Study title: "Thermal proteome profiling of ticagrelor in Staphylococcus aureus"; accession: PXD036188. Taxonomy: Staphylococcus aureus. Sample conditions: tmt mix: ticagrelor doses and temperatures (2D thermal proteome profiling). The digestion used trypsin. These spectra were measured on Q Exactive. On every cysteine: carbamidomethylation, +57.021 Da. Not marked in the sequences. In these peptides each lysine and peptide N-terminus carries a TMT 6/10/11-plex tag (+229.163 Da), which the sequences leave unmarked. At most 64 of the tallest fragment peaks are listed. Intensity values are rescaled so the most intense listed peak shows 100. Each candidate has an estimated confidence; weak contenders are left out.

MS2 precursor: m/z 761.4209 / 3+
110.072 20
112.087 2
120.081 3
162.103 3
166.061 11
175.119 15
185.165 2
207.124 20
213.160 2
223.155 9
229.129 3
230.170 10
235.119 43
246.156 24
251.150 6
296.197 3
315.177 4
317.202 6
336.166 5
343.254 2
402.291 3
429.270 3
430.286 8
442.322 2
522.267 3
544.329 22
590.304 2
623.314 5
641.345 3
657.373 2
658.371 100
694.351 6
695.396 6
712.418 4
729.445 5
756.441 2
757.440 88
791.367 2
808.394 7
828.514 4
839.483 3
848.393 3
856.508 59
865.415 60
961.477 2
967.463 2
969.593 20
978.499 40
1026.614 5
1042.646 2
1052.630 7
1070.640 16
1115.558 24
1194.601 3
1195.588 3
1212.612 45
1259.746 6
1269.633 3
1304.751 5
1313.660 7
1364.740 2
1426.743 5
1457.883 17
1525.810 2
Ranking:
- SLNNVVLTPHIGNATFEAR - 0.99
Mods: only the fixed ones | Theoretical neutral mass: 2281.2382 Da | Explained intensity: 90% | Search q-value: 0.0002 | Source protein: Putative 2-hydroxyacid dehydrogenase SAV2305 (SAV2305, Q99RW8) | Residues: 274-292 | Species: Staphylococcus aureus | Neutral mass: 2281.241 Da | Residues the ladder does not order: F16-E17
Marked peaks: 110.072 -> immonium H; 112.087 -> immonium R-NH3; 120.081 -> immonium F; 175.119 -> y1; 185.165 -> int VL-CO; 207.124 -> int PH-CO; 213.160 -> int VL; 223.155 -> int HI-CO; 229.129 -> y2-NH3; 230.170 -> whole tag; 235.119 -> int PH; 246.156 -> y2; 251.150 -> int HI; 317.202 -> b1; 336.166 -> int TPH; 402.291 -> a2; 430.286 -> b2; 522.267 -> y4; 544.329 -> b3; 590.304 -> int PHIGNA; 623.314 -> y5; 641.345 -> b4-NH3; 658.371 -> b4; 694.351 -> y6; 729.445 -> a5; 757.440 -> b5; 791.367 -> y7-NH3; 808.394 -> y7; 828.514 -> a6; 839.483 -> b6-NH3; 848.393 -> y8-NH3; 856.508 -> b6; 865.415 -> y8; 961.477 -> y9-NH3; 969.593 -> b7; 978.499 -> y9; 1042.646 -> a8; 1052.630 -> b8-H2O; 1070.640 -> b8; 1115.558 -> y10; 1194.601 -> y11-H2O; 1195.588 -> y11-NH3; 1212.612 -> y11; 1304.751 -> b10; 1313.660 -> y12; 1426.743 -> y13; 1525.810 -> y14